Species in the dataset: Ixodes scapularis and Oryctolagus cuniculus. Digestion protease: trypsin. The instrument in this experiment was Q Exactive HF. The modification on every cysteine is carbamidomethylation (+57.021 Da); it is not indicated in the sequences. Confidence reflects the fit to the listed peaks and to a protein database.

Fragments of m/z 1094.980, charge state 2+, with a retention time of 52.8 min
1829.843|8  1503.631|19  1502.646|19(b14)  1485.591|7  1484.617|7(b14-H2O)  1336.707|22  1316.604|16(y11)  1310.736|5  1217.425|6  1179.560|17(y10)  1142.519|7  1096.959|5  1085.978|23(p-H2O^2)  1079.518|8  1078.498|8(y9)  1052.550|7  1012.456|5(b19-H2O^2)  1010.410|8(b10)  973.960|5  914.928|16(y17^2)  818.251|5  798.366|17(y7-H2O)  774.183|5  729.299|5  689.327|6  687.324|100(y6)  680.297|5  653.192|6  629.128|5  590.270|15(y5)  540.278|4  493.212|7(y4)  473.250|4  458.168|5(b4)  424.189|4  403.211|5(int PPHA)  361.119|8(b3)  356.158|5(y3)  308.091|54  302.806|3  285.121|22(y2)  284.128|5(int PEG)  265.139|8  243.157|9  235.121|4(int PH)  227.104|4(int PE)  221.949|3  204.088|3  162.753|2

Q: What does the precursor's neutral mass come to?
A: A neutral mass of 2187.945 Da follows from (m/z − 1.00728) × 2.

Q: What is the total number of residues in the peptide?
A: 20 residues in total.

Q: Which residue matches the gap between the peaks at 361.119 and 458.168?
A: The separation is 97.049, consistent with proline (P) at residue mass 97.053.

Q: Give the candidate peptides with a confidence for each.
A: {"EACPEGSAAHTYVEPPHAHE": "99%"}

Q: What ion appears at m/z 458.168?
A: At m/z 458.168 the ion is b4, which denotes the first 4 residues (EACP), charge 1+.

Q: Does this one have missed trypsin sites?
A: Missed cleavages: none.